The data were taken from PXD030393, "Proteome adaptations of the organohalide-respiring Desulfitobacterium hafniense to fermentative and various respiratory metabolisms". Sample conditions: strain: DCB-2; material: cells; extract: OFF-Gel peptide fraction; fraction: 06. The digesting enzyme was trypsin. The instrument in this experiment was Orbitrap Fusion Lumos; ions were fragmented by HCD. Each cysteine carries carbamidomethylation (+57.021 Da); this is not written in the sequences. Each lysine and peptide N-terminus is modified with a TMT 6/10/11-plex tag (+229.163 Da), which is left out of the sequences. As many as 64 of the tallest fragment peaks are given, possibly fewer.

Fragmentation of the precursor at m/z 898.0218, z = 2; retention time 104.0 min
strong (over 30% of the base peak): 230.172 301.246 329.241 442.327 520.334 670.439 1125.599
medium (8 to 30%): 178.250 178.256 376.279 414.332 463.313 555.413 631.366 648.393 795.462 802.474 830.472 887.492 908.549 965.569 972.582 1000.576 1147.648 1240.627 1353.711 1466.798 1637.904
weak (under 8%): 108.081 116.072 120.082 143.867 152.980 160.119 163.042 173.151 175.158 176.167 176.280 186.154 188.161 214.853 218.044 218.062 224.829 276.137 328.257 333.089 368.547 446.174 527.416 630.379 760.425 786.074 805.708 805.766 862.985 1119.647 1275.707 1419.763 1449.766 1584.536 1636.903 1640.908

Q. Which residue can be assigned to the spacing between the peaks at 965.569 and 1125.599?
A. That is a gap of 160.030, so it matches cysteine (C) with carbamidomethylation (residue mass 160.031).

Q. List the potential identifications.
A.
#1 VLIDCGLFQGSK (99%)

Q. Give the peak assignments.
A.
- y1, 376.279
- y2, 463.313
- y3, 520.334
- y4, 648.393
- y5, 795.462
- y6, 908.549
- y7, 965.569
- y8, 1125.599
- y9, 1240.627
- y10, 1353.711
- y11, 1466.798
- b1, 329.241
- b2, 442.327
- b3, 555.413
- b4, 670.439
- b5, 830.472
- b6, 887.492
- b7, 1000.576
- b8, 1147.648
- b9, 1275.707
- b11, 1419.763
- y4-H2O, 630.379
- y4-NH3, 631.366
- y11-NH3, 1449.766
- a1, 301.246
- a2, 414.332
- a3, 527.416
- a5, 802.474
- a7, 972.582
- a8, 1119.647
- CG internal, 218.062
- FQ internal, 276.137
- DCG internal, 333.089
- IDCG internal, 446.174
- imm F, 120.082
- whole tag, 230.172